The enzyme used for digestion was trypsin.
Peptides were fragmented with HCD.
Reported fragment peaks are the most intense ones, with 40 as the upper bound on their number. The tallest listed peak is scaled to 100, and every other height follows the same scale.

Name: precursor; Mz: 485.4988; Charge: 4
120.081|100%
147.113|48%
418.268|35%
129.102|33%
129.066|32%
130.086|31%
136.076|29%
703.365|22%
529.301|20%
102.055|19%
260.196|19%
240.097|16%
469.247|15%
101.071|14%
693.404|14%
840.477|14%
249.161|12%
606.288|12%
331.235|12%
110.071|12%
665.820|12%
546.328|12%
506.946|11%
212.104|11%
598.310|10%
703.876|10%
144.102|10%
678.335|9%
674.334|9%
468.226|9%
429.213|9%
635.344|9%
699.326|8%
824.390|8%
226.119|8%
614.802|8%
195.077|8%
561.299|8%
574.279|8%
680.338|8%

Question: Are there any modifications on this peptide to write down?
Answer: No, none to report.

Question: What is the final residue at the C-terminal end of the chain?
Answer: K = lysine.

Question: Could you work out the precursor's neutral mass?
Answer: 1937.966 Da [(m/z − 1.00728) × 4].

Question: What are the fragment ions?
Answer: y1 at 147.113; y2 at 260.196; y3 at 331.235; y4 at 418.268; y5 at 546.328; y6 at 693.404; y7 at 840.477; y12++ at 703.365; y12+++ at 469.247; y13+++ at 506.946; y14+++ at 561.299; y1-H2O at 129.102; y1-NH3 at 130.086; y5-NH3 at 529.301; b2-H2O at 240.097; b10-H2O++ at 614.802; a1 at 102.055; GNKE internal at 429.213; imm(Q) at 101.071; imm(H) at 110.071; imm(F) at 120.081; imm(Y) at 136.076

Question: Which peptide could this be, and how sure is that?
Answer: EQYLHGNKEFFQSAIK (confidence 0.99)

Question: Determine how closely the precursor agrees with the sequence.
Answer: The calculated m/z is 485.4982, so the error is +1.3 ppm.